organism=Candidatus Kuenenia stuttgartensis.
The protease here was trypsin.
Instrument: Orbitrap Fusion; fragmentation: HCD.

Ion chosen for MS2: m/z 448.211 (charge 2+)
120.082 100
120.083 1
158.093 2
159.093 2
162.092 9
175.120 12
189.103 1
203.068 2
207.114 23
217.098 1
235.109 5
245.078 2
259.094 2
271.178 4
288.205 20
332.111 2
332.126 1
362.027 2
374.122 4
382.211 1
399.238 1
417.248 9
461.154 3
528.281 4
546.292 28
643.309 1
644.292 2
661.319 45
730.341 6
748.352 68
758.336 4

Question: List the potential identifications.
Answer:
#1 FSDEEIR - 99%

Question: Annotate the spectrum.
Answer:
immonium F 120.082
y1-NH3 158.093
y1 175.120
int SD 203.068
a2 207.114
b2-H2O 217.098
b2 235.109
int DE 245.078
int EE 259.094
y2-NH3 271.178
y2 288.205
int SDE 332.111
b3-H2O 332.126
int DEE 374.122
y3-H2O 399.238
y3 417.248
int SDEE 461.154
y4-H2O 528.281
y4 546.292
y5-H2O 643.309
y5-NH3 644.292
y5 661.319
y6-H2O 730.341
y6 748.352

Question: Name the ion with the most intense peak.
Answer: Ion: immonium F. m/z: 120.082. Corresponds to the immonium ion of phenylalanine.